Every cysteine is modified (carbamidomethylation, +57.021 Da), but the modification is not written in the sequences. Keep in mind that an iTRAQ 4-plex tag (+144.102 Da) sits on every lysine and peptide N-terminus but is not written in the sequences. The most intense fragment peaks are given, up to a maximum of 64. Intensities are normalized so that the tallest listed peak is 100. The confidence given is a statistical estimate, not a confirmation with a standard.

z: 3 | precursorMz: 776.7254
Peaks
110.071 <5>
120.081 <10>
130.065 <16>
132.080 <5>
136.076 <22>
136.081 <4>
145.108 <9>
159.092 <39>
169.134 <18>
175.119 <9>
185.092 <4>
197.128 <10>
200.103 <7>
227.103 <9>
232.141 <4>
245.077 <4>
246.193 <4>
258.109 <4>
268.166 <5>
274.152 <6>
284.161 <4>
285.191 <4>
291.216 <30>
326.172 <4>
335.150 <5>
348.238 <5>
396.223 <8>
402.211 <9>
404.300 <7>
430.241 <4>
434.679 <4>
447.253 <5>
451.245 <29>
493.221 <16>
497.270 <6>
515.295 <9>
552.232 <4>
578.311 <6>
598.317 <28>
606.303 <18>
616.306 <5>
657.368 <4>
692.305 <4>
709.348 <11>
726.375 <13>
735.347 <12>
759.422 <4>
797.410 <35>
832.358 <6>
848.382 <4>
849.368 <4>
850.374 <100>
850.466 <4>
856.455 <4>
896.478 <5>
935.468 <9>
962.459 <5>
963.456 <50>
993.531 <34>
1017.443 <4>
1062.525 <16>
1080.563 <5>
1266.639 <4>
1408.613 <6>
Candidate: STCLEDLVWSPVAQFCK 99%
Elemental formula: C98[13C]6H162N24[15N]2O30S2; Theoretical neutral mass: 2327.1534 Da; Mass error: +0.4 ppm; Matched intensity: 75%; Bonds covered: 15 of 16; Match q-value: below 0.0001; From protein: Complement decay-accelerating factor transmembrane isoform (Cd55b, Q61476); Residues: 148-164; Protein's organism: Mus musculus; Measured neutral mass: 2327.154 Da; Order not shown by the fragments: T2-C3
Peaks accounted for: 291.216 y1 +K, 451.245 y2 +C, 598.317 y3 +F, 726.375 y4 +Q, 797.410 y5 +A, 896.478 y6 +V, 993.531 y7 +P, 497.270 y7^2, 1080.563 y8 +S, 1266.639 y9 +W, 232.141 b1 +S, 493.221 b3 +TC, 606.303 b4 +L, 735.347 b5 +E, 850.374 b6 +D, 963.456 b7 +L, 1062.525 b8 +V, 709.348 y4-17, 832.358 b6-18, 578.311 a4, 935.468 a7, 169.134 int(PV-28), 185.092 int(SP), 197.128 int(PV), 200.103 int(AQ), 245.077 int(ED), 268.166 int(PVA), 284.161 int(SPV), 396.223 int(PVAQ), 120.081 F immonium, 159.092 W immonium, 145.108 tag ion

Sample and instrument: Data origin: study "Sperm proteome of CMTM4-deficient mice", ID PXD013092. The sample under study is from Mus musculus. Experimental condition: material: sperm; itraq mix: Cmtm4 knockout and wild type. The sample was digested using trypsin. The instrument was Q Exactive.